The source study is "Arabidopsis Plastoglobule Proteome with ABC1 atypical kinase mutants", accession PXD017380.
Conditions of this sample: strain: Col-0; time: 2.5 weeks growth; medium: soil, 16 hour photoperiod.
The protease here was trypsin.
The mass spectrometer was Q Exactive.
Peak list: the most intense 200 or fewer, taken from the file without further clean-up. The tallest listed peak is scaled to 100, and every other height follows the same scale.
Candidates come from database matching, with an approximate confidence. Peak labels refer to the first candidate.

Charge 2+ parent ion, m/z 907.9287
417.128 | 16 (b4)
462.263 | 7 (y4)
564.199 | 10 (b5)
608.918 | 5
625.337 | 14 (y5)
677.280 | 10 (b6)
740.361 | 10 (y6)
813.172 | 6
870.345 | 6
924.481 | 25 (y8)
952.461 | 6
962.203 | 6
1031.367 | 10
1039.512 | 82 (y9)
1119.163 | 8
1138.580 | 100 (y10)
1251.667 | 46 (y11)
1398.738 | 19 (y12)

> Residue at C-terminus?
Arginine, symbol R.

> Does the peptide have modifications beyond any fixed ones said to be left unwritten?
No modification to report.

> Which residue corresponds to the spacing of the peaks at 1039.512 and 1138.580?
The spacing comes out at 99.068. That corresponds to valine (V), residue mass 99.068.

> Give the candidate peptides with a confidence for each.
DDADFLVDALDYSISR - very high, 99%

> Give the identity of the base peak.
The ion observed at m/z 1138.580 is y10. It represents the last 10 residues (VDALDYSISR), charge 1+.

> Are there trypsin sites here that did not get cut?
None present.

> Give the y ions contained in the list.
y4, y5, y6, y8, y9, y10, y11 and y12.